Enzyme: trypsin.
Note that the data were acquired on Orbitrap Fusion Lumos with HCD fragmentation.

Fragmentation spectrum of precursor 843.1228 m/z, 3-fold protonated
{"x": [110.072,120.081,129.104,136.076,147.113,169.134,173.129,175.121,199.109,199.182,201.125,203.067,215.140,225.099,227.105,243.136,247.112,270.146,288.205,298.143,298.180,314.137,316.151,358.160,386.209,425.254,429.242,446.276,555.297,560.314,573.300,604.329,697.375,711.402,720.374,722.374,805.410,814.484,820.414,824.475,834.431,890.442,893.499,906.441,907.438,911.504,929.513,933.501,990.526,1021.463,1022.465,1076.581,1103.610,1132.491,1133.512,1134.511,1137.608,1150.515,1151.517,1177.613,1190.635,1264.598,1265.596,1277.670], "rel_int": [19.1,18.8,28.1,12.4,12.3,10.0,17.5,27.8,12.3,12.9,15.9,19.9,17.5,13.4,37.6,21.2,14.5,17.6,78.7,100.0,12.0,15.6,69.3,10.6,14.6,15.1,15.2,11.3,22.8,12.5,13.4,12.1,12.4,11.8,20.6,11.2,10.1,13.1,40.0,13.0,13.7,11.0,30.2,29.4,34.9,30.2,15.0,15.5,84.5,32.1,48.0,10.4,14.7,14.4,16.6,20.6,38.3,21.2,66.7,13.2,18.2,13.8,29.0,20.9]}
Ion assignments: y1 +K 147.113; y5 604.329; y7 +SE 820.414; y8 +L 933.501; y9 +G 990.526; y10 +I 1103.610; y11 +S 1190.635; y12 +S 1277.670; b6 711.402; b7 +L 824.475; b8 +S 911.504; b10 +PE 1137.608; y1-H2O 129.104; b8-H2O 893.499; a2 169.134; int. LSP 298.180; int. SPE 314.137; immonium H 110.072; immonium Y 136.076
Match: VPHTIYLSPEISSIGLSEEEAKK
Estimated probability: 0.99
Runners-up: none close
Modifications: none
Matched intensity: 29%
Backbone bonds with an ion: 12 of 22
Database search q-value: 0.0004
Residues whose order the peaks leave open: V1-Y6, P9-E10, S17-E18, E19-K22